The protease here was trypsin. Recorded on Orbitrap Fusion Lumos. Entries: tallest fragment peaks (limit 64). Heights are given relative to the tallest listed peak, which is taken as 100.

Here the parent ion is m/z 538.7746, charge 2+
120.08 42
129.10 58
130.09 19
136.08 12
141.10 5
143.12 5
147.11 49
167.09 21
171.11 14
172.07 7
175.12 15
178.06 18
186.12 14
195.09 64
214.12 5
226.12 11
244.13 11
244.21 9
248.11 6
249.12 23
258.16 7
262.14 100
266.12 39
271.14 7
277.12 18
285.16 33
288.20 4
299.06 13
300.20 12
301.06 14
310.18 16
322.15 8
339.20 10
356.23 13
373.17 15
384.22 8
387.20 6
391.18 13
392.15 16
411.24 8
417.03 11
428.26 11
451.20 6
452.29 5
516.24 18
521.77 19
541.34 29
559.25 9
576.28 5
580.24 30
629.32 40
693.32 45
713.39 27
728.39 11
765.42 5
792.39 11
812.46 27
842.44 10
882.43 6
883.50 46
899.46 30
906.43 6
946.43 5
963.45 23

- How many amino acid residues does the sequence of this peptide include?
  A total of 9 residues.

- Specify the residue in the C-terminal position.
  Residue: arginine (R).

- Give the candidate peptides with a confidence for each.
  IGNVIEEM[Oxidation]R
Posterior probability: 99%

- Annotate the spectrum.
  a2+ = 143.12; b2+ = 171.11; y1+ = 175.12; y2-CH4SO+ = 258.16; b3+ = 285.16; y2+ = 322.15; a4+ = 356.23; b4+ = 384.22; y3-CH4SO+ = 387.20; y3+ = 451.20; y4-CH4SO+ = 516.24; y4+ = 580.24; y5-CH4SO+ = 629.32; y5+ = 693.32; y6-CH4SO+ = 728.39; y6+ = 792.39; y7-CH4SO+ = 842.44; y8-CH4SO+ = 899.46; y7+ = 906.43; y8-NH3+ = 946.43; y8+ = 963.45

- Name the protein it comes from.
  Uncharacterized protein (EHI_035730, B1N2Z1), residues 575 to 583.

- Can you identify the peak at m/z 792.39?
  That's y6+ at m/z 792.39, in other words the last 6 residues (VIEEMR), charge 1+.

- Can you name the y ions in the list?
  y1, y2, y3, y4, y5, y6, y7 and y8.